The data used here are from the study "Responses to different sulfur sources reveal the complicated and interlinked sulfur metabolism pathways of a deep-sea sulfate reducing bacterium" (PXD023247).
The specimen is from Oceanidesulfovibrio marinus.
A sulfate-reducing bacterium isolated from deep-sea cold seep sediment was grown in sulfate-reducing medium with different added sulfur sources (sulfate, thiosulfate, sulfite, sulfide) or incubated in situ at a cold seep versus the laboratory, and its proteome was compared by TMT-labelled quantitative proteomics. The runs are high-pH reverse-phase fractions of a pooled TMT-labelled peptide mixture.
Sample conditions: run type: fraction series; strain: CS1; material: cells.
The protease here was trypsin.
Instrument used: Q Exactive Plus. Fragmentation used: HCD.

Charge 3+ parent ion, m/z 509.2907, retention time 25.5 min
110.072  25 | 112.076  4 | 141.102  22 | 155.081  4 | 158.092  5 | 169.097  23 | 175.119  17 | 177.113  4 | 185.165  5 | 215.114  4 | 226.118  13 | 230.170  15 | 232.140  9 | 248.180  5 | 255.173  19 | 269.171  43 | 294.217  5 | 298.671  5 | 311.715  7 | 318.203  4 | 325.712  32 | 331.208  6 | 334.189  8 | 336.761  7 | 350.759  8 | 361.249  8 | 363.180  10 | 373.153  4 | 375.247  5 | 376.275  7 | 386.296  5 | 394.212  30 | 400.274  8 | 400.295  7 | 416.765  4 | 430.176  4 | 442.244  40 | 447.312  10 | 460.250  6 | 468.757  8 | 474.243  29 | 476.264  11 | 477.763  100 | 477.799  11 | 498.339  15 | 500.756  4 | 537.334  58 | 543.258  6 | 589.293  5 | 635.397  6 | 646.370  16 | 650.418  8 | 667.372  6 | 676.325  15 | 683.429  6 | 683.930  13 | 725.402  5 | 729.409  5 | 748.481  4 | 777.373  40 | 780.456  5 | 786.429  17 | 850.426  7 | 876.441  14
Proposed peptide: [TMT6plex]-IGHLVTSEEVGR
ID confidence: very high, 99%
Runners-up: none
Elemental formula: C63[13C]4H113N18[15N]O21
Intensity explained: 42%
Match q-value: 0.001
Precursor neutral mass: 1524.850 Da
Termini: one end was not made by the enzyme
Assigned peaks: 175.119 y1, 232.140 y2, 331.208 y3, 460.250 y4, 589.293 y5, 676.325 y6, 777.373 y7, 876.441 y8, 400.274 b2, 537.334 b3, 269.171 b3(2+), 650.418 b4, 325.712 b4(2+), 375.247 b5(2+), 158.092 y1-17, 215.114 y2-17, 442.244 y4-18, 416.765 b6-18(2+), 667.372 b11-18(2+), 110.072 imm H, 230.170 intact tag